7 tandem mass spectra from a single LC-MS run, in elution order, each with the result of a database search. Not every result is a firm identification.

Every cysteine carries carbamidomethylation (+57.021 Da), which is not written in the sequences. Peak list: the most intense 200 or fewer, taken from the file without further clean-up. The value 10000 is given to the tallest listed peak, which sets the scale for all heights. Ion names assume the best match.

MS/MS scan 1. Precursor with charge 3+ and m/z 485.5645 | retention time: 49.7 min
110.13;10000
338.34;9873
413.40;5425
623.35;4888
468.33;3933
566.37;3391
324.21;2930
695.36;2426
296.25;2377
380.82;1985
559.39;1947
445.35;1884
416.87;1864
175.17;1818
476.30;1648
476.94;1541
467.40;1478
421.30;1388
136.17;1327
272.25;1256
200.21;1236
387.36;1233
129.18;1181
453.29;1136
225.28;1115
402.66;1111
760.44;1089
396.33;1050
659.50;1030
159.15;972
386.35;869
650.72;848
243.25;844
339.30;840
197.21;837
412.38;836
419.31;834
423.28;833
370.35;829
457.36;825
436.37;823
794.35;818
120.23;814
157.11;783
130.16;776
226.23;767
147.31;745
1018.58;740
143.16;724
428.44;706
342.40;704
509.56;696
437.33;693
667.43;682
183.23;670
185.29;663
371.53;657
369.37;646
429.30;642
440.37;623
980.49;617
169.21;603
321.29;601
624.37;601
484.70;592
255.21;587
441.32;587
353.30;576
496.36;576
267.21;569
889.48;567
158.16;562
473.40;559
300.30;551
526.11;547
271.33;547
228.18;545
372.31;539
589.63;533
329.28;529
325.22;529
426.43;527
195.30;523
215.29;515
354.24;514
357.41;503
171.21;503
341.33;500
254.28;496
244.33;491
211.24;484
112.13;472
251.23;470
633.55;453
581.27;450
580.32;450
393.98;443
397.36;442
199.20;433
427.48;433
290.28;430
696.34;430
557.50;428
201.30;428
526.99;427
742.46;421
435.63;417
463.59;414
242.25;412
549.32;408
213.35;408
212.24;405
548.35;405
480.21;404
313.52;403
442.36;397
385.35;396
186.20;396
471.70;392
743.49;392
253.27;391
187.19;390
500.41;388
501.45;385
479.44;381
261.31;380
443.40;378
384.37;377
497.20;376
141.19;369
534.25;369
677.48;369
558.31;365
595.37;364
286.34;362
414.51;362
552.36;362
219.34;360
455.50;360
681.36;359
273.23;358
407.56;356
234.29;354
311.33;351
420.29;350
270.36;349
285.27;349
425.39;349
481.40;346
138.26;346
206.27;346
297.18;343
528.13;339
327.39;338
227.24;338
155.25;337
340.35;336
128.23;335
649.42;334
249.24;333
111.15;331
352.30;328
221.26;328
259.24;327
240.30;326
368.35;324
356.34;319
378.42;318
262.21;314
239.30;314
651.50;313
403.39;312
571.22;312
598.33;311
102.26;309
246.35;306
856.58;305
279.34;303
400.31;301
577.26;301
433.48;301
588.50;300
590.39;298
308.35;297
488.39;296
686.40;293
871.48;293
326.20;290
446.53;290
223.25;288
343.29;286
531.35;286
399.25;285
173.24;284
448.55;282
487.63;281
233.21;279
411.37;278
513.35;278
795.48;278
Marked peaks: 175.17 = y1 +R, 338.34 = y2 +Y, 453.29 = y3 +D, 623.35 = y5 +GI, 760.44 = y6 +H, 380.82 = y6++, 659.50 = y10++, 324.21 = b2 +HW, 695.36 = b5 +LEE, 416.87 = b6++ +H, 559.39 = b9++ +GID, 419.31 = b3-H2O, 296.25 = a2, 445.35 = y7++ or b7++, 566.37 = y4 or b4, 110.13 = Imm-H, 136.17 = Imm-Y, 159.15 = Imm-W, 624.37 = y5 13C, 696.34 = b5 13C
Suggested sequence: HWLEEHGIDYR
P(correct): 0.99

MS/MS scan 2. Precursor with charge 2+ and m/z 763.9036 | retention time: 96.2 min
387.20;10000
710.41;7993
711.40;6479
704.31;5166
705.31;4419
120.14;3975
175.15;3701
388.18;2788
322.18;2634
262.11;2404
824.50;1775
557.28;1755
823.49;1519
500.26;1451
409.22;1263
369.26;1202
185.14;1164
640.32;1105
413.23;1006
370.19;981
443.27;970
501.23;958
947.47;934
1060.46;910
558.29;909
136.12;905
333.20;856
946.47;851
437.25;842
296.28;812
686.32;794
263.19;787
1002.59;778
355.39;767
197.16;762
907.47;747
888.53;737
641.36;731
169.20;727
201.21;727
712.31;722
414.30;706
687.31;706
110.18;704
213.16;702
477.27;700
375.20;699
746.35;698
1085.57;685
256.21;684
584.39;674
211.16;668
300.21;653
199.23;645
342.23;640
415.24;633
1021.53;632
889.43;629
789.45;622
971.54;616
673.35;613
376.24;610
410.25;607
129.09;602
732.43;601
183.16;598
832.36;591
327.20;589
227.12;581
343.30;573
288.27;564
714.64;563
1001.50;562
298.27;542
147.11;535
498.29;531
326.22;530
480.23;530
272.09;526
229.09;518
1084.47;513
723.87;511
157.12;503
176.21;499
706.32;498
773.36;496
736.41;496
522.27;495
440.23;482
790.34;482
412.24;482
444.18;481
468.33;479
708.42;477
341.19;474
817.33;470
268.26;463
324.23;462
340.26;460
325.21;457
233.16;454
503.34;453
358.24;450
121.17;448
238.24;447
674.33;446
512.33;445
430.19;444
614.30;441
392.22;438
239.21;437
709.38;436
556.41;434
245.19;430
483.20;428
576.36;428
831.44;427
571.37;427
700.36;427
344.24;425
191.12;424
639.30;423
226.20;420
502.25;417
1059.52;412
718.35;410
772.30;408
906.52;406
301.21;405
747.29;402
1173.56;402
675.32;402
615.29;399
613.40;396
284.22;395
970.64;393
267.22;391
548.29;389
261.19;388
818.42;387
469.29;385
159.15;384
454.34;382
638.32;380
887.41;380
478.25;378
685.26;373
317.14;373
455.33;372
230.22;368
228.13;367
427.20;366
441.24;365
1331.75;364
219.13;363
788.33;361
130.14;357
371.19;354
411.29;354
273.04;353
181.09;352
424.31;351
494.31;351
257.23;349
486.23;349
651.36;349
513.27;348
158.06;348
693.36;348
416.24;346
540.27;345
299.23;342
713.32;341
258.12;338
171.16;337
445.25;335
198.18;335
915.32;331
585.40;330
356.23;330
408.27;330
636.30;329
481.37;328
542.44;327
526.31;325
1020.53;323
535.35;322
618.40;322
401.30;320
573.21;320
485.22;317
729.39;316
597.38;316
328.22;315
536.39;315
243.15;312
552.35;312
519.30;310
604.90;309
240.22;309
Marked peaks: 175.15 = y1 +R, 387.20 = y3 +PD, 500.26 = y4 +L, 613.40 = y5 +L, 710.41 = y6 +P, 823.49 = y7 +L, 296.28 = b3 +[Gln->pyro-Glu]-QLA, 443.27 = b4 +F, 557.28 = b5 +N, 704.31 = b6 +M[Oxidation], 817.33 = b7 +L, 369.26 = y3-H2O, 540.27 = b5-NH3, 686.32 = b6-H2O, 197.16 = a2, 120.14 = Imm-F, 388.18 = y3 13C
Suggested sequence: [Gln->pyro-Glu]-QLAFNM[Oxidation]LPLLPDR
P(correct): 0.99

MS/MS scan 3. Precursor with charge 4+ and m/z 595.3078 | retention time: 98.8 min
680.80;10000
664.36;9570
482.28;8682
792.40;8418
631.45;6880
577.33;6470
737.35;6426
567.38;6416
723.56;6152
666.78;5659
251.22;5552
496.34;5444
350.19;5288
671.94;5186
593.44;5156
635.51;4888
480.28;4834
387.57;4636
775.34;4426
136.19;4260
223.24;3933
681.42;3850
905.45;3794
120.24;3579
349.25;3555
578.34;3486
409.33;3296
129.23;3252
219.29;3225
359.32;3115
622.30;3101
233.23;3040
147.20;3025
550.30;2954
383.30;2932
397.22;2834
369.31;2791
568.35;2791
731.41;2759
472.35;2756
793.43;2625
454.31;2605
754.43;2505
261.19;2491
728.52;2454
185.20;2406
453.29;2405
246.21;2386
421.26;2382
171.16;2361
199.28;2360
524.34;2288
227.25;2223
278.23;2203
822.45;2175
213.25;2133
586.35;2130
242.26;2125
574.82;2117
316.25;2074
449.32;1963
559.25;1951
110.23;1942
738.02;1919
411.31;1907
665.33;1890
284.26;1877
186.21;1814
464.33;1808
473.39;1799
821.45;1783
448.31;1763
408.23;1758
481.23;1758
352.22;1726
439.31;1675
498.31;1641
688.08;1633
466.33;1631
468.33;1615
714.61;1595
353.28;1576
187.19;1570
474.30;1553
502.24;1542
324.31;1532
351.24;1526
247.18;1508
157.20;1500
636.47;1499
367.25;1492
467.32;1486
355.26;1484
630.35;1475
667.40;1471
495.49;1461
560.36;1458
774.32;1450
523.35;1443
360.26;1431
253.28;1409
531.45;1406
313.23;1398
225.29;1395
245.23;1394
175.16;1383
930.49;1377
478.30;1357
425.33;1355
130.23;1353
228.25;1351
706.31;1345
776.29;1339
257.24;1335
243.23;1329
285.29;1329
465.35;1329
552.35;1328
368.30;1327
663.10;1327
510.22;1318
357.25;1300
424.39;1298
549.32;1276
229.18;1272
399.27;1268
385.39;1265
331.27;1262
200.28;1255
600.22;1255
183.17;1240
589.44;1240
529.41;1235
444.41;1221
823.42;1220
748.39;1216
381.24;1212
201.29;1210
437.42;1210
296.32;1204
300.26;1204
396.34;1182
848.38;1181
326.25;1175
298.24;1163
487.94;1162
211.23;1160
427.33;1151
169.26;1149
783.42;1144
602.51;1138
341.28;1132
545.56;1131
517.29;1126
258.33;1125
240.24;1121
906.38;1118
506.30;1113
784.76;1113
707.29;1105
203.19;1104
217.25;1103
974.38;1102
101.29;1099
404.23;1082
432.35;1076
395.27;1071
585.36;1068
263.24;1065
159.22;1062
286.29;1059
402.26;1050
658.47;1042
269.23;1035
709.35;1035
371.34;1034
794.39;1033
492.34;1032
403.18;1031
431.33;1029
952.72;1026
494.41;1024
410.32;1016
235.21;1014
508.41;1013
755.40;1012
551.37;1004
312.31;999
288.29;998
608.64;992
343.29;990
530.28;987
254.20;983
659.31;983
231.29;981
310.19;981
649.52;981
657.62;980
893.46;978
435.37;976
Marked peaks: 147.20 = y1 +K, 278.23 = y2 +M, 349.25 = y3 +A, 480.28 = y4 +M, 664.36 = y6 +AL, 792.40 = y7 +Q, 905.45 = y8 +L, 251.22 = b2 +HI, 352.22 = b3 +T, 453.29 = b4 +T, 731.41 = b6 +DY, 631.45 = b11++, 680.80 = b12++ +V, 737.35 = b13++ +L, 233.23 = b2-H2O, 223.24 = a2, 136.19 = Imm-Y, 481.23 = y4 13C, 665.33 = y6 13C, 793.43 = y7 13C, 906.38 = y8 13C
Suggested sequence: HITTDYKDETGVLLQALMAMK
P(correct): 0.99

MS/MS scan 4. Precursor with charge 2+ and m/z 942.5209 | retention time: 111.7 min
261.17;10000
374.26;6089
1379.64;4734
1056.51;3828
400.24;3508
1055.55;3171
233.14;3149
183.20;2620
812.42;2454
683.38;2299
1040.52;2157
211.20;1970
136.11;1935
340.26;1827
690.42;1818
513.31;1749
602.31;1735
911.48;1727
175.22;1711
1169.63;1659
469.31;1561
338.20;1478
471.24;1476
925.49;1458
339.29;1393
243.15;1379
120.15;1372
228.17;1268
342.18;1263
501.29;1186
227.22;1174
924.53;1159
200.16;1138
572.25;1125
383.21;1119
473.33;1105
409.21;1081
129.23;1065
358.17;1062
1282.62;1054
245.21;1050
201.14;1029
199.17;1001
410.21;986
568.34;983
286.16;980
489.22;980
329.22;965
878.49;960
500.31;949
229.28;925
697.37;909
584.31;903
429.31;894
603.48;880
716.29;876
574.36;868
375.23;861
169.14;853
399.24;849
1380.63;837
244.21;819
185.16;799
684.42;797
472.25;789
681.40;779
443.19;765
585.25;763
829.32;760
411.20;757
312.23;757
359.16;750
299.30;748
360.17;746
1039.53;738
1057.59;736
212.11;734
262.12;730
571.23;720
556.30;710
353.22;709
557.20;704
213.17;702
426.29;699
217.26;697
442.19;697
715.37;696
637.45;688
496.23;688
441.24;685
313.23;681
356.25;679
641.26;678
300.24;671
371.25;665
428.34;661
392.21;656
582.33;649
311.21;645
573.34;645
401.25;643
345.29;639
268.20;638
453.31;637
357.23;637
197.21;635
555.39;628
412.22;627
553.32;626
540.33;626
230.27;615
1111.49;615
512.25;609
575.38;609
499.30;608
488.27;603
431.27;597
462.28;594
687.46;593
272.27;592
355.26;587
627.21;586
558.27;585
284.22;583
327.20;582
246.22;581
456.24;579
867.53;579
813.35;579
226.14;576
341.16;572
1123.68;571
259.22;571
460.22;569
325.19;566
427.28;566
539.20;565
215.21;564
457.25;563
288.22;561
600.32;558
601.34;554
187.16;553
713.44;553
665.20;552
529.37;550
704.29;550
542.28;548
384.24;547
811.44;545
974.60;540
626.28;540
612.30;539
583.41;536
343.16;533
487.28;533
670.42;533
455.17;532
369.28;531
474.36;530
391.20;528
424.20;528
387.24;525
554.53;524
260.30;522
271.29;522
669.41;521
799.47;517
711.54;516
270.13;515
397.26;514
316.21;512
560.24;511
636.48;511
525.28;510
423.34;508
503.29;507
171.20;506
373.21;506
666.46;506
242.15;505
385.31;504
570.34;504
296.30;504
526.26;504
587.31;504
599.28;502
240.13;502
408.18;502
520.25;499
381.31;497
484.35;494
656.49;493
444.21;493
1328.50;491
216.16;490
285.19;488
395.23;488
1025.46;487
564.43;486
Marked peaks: 175.22 = y1 +R, 400.24 = y4 +PGA, 513.31 = y5 +L, 683.38 = y7 +GI, 812.42 = y8 +E, 911.48 = y9 +V, 1040.52 = y10 +E, 1169.63 = y11 +E, 1282.62 = y12 +L, 1379.64 = y13 +P, 690.42 = y13++, 261.17 = b2 +LF, 374.26 = b3 +L, 602.31 = b5 +MP, 715.37 = b6 +L, 228.17 = y2-H2O, 286.16 = y3-NH3, 383.21 = y4-NH3, 496.23 = y5-NH3, 243.15 = b2-H2O, 356.25 = b3-H2O, 487.28 = b4-H2O, 584.31 = b5-H2O, 697.37 = b6-H2O, 233.14 = a2, 574.36 = a5, 687.46 = a6, 120.15 = Imm-F, 375.23 = b3 13C, 401.25 = y4 13C, 603.48 = b5 13C, 684.42 = y7 13C, 813.35 = y8 13C, 1380.63 = y13 13C
Suggested sequence: LFLMPLEEVEGILPGAR
P(correct): 0.99

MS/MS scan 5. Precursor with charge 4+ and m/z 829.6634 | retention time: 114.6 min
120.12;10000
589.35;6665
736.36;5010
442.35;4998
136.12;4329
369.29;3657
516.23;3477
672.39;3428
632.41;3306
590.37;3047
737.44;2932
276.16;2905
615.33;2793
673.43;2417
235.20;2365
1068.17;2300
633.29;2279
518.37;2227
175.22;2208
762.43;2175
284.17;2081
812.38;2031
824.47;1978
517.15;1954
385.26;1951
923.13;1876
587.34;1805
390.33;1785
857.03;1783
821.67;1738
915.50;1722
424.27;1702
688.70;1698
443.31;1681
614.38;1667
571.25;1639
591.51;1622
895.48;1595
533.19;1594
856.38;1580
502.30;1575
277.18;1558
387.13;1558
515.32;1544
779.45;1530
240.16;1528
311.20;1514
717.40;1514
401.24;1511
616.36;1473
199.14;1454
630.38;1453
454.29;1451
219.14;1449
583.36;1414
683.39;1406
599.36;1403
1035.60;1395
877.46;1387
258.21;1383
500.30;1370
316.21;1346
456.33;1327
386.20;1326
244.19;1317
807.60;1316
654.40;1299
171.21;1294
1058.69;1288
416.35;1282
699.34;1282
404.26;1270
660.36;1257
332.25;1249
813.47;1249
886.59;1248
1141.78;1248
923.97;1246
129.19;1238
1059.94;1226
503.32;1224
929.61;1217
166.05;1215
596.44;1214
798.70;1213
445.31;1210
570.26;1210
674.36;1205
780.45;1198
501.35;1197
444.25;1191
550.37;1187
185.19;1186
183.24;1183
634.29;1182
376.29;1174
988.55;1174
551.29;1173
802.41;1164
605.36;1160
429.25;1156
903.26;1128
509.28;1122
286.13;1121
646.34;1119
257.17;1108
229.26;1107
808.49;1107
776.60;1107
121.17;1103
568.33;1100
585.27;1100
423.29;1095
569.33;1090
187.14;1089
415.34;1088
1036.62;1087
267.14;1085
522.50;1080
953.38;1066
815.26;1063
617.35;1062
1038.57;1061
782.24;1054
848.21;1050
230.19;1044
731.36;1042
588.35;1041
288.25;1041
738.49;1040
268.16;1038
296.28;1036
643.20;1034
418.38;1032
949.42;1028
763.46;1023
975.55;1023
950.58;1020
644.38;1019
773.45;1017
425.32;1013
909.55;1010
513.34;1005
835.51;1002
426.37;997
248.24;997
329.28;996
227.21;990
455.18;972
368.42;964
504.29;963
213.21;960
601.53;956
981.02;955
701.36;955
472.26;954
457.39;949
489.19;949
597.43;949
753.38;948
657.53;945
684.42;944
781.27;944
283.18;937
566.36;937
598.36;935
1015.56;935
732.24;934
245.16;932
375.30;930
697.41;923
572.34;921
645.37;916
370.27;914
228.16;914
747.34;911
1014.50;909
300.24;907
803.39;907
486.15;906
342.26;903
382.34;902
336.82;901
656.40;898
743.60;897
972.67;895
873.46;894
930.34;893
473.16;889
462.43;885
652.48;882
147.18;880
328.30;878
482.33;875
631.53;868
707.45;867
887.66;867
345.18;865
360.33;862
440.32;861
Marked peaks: 175.22 = y1 +R, 288.25 = y2 +L, 385.26 = y3 +P, 442.35 = y4 +G, 589.35 = y5 +F, 736.36 = y6 +M[Oxidation], 835.51 = y7 +V, 807.60 = y14++, 258.21 = b2 +QE, 533.19 = b5 +AGM[Oxidation], 779.45 = b7 +VF, 516.23 = b5-NH3, 120.12 = Imm-F, 136.12 = Imm-Y, 443.31 = y4 13C, 590.37 = y5 13C, 737.44 = y6 13C
Suggested sequence: QEAGM[Oxidation]VFQQFYLFPHLTALENVM[Oxidation]FGPLR
P(correct): 0.99

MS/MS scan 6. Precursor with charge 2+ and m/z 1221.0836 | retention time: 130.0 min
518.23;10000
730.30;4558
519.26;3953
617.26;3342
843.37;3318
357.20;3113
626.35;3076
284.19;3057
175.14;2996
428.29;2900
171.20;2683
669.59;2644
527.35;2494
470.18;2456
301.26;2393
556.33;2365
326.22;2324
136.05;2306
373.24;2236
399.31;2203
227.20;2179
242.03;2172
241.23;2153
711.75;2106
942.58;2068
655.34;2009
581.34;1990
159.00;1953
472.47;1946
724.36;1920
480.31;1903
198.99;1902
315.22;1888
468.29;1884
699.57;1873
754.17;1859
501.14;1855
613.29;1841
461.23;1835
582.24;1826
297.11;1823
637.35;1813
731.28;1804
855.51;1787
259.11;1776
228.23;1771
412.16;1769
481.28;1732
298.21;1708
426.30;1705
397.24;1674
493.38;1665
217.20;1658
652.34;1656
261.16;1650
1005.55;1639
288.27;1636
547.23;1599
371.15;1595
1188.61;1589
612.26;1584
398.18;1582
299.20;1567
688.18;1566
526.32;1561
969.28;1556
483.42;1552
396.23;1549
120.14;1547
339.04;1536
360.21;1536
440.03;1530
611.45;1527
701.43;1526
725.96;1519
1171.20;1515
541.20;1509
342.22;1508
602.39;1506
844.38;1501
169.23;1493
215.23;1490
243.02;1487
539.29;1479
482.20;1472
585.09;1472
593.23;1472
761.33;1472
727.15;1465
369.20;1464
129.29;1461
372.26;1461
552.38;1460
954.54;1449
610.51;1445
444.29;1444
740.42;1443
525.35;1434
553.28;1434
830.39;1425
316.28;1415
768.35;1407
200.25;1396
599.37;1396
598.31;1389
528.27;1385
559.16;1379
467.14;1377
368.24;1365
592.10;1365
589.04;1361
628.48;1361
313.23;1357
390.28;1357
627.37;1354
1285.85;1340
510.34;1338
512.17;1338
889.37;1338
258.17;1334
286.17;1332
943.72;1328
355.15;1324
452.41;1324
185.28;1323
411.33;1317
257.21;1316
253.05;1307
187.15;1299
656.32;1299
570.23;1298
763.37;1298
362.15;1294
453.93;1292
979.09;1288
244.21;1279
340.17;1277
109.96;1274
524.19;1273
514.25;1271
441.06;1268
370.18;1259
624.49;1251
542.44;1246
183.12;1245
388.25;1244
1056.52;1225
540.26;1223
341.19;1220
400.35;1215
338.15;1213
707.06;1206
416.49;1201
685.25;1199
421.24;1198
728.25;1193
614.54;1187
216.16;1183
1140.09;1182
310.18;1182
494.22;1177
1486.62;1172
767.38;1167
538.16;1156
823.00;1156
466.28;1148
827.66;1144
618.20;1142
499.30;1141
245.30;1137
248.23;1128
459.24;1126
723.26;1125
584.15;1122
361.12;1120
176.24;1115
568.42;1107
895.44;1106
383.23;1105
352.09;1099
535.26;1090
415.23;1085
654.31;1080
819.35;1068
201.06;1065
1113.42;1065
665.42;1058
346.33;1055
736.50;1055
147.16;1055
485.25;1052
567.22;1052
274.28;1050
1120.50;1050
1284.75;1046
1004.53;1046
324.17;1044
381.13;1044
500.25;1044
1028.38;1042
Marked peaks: 175.14 = y1 +R, 200.25 = b3 +AGA, 315.22 = b4 +D, 428.29 = b5 +L, 527.35 = b6 +V, 598.31 = b7 +A, 855.51 = b9 +AW, 297.11 = b4-H2O, 499.30 = a6
Suggested sequence: AGADLVAAWGDGGESDDQRRAAPR
P(correct): 0.70

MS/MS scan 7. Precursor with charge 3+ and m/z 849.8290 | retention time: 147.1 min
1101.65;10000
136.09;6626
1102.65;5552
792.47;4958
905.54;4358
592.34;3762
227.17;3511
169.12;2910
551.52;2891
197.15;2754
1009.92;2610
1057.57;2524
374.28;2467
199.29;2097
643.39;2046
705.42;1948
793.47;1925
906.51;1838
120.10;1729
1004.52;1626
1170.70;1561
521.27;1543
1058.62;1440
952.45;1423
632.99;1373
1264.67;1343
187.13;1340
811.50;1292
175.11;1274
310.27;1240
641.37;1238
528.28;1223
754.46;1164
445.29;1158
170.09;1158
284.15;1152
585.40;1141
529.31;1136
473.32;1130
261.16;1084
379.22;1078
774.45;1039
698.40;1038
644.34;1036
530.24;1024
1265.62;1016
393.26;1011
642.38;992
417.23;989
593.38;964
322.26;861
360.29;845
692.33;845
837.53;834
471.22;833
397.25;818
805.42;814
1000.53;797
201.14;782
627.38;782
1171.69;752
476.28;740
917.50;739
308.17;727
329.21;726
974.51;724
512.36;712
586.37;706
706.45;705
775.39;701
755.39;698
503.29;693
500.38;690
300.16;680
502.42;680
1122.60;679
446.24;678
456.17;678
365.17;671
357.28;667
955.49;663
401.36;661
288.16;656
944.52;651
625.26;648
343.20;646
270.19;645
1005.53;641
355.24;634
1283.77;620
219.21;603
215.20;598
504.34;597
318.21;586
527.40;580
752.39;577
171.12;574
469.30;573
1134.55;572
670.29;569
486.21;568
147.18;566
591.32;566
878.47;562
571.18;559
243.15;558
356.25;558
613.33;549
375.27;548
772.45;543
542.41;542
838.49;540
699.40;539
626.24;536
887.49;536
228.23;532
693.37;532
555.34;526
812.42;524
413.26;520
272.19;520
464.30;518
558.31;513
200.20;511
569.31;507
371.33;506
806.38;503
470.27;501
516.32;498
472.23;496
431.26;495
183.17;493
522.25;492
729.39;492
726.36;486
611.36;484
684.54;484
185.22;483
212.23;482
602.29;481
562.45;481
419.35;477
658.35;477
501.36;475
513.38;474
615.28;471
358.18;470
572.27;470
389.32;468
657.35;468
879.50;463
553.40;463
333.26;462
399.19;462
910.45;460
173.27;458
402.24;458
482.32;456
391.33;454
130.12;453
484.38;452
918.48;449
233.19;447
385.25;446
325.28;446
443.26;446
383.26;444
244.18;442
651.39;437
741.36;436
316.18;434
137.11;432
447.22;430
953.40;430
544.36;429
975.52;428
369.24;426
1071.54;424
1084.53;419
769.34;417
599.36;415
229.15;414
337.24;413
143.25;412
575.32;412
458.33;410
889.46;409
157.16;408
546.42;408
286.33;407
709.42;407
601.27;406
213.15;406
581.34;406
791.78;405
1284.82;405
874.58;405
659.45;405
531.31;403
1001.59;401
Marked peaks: 175.11 = y1 +R, 322.26 = y2 +F, 393.26 = y3 +A, 197.15 = y3++, 521.27 = y4 +Q, 261.16 = y4++, 592.34 = y5 +A, 705.42 = y6 +L, 792.47 = y7 +S, 905.54 = y8 +L, 1004.52 = y9 +V, 1101.65 = y10 +P, 551.52 = y10++, 1264.67 = y11 +Y, 632.99 = y11++, 1009.92 = y18++, 227.17 = b2 +IL, 374.28 = b3 +F, 473.32 = b4 +V, 627.38 = b6 +GP, 837.53 = b8 +PL, 1057.57 = b10 +YG, 1170.70 = b11 +L, 1283.77 = b12 +L, 199.29 = a2, 445.29 = a4, 774.45 = y14++ or y7-H2O, 120.10 = Imm-F, 136.09 = Imm-Y, 522.25 = y4 13C, 593.38 = y5 13C, 793.47 = y7 13C, 838.49 = b8 13C, 906.51 = y8 13C, 1005.53 = y9 13C, 1058.62 = b10 13C, 1102.65 = y10 13C, 1171.69 = b11 13C, 1265.62 = y11 13C, 1284.82 = b12 13C
Suggested sequence: ILFVGPPLYGLLYPVLSLAQAFR
P(correct): 0.99

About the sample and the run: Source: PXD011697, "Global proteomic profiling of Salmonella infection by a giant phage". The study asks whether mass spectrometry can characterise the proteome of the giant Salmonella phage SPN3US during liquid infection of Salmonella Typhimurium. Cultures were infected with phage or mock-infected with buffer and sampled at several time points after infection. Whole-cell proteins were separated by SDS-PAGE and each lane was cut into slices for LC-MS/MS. Recorded for this sample: organism: Salmonella enterica serovar Typhimurium; material: cells; medium: M9CA medium with glucose. Peptides were produced with trypsin as the protease. Instrument = Orbitrap Fusion Lumos. MS2 resolution: low (0.5 m/z tolerance).